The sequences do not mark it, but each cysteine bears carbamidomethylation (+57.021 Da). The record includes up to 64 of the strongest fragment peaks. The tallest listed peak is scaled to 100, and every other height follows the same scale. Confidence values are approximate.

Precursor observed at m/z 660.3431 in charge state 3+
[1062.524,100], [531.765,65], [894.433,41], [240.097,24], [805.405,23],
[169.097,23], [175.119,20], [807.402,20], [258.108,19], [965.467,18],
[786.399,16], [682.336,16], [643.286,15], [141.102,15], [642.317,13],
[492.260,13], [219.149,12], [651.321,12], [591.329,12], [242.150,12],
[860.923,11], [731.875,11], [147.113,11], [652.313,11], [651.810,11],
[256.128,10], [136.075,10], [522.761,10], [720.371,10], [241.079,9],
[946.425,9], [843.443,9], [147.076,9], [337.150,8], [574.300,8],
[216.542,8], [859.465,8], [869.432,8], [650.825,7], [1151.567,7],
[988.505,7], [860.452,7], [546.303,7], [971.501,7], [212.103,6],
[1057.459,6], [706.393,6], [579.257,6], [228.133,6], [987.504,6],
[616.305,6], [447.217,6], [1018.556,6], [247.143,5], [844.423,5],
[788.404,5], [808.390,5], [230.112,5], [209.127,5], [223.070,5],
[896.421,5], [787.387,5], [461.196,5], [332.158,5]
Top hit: GAIQFVTQYQHSSTQKR
Reliability: 99%
Other candidates: -
Formula: C86H135N27O27; Calculated monoisotopic mass: 1978.0021 Da; Bond coverage: 8 of 16; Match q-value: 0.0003; From protein: Protein transport protein Sec23B (Sec23b, Q9D662); Precursor neutral mass: 1978.007 Da
Interpreted peaks:
175.119: y(1)
706.393: y(6)
843.443: y(7)
971.501: y(8)
682.336: y(11)++
731.875: y(12)++
805.405: y(13)++
869.432: y(14)++
242.150: b(3)
860.923: y(14)-NH3++
894.433: b(16)-NH3++
136.075: Y immonium

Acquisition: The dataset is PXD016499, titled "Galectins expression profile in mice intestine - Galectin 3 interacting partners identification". The sample comes from Mus musculus. The sample: strain: C57BL/6; material: jejunum enterocytes. Digestion was done with trypsin. Fragmentation was carried out by HCD.